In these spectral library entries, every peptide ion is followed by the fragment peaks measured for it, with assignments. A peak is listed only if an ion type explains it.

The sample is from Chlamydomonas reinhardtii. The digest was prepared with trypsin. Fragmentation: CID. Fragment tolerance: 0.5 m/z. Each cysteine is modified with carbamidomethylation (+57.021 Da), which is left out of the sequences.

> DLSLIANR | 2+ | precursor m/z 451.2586
175.15, 7 "y1" / 201.18, 11 "a2" / 229.18, 9 "b2" / 289.20, 6 "y2" / 316.20, 7 "b3" / 360.21, 28 "y3" / 411.22, 15 "b4-H2O" / 429.28, 15 "b4" / 441.95, 100 "p-H2O++" / 473.28, 29 "y4"
542.29, 21 "b5" / 543.28, 8 "b5 M+1" / 586.32, 12 "y5" / 613.29, 6 "b6" / 673.36, 36 "y6" / 674.35, 13 "y6 M+1" / 727.38, 8 "b7"
How sure: 0.99

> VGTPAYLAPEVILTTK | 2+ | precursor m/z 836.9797
332.16, 6 "y3-NH3" / 445.25, 6 "y4-NH3" / 462.31, 5 "y4" / 571.32, 18 "b6-H2O" / 589.35, 7 "b6" / 656.43, 5 "y6-H2O" / 684.37, 30 "b7-H2O" / 685.31, 9 "b7-H2O M+1" / 702.50, 14 "b7" / 708.42, 76 "y13++"
750.13, 79 "y14-H2O++" / 755.45, 32 "b8-H2O" / 756.40, 11 "b8-H2O M+1" / 759.09, 19 "y14++" / 773.43, 17 "b8" / 774.48, 5 "b8 M+1" / 778.65, 4 "y15-H2O++" / 828.04, 29 "p-H2O++" / 900.57, 100 "y8" / 901.52, 31 "y8 M+1"
971.61, 96 "y9" / 972.62, 33 "y9 M+1" / 1084.69, 59 "y10" / 1085.69, 25 "y10 M+1" / 1211.70, 19 "b12" / 1212.74, 8 "b12 M+1" / 1247.76, 36 "y11" / 1248.76, 19 "y11 M+1" / 1318.81, 14 "y12" / 1319.80, 7 "y12 M+1"
1415.86, 9 "y13" / 1416.89, 6 "y13 M+1"
How sure: 0.99